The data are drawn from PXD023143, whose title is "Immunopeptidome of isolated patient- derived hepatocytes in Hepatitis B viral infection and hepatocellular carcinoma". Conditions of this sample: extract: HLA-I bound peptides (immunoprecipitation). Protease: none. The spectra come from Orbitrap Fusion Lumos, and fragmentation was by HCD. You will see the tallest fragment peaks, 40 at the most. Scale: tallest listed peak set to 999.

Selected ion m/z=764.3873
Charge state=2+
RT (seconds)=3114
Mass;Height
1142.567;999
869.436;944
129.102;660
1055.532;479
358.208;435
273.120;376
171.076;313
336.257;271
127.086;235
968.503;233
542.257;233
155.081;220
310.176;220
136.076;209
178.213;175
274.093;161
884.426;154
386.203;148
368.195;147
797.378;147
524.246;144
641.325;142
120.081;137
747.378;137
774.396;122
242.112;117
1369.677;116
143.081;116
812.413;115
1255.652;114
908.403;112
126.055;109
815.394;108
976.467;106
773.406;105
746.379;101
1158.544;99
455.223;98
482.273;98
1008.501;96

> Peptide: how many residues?
17 residues long.

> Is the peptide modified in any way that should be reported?
No, none to report.

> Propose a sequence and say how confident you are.
TGGGLSSVGGGSSTIKY (99%)

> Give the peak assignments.
imm(Y) (136.076) | b4 (273.120) | y2 (310.176) | a5 (358.208) | b5-H2O (368.195) | b5 (386.203) | b6-H2O (455.223) | b7-H2O (542.257) | b8-H2O (641.325) | y8 (812.413) | y9 (869.436) | y10 (968.503) | y11 (1055.532) | y12 (1142.567) | y13 (1255.652)

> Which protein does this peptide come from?
Keratin, type II cytoskeletal 6B (KRT6B, P04259), residues 535 to 551.

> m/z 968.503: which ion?
Ion: y10. m/z: 968.503. Corresponds to the last 10 residues (VGGGSSTIKY), charge 1+.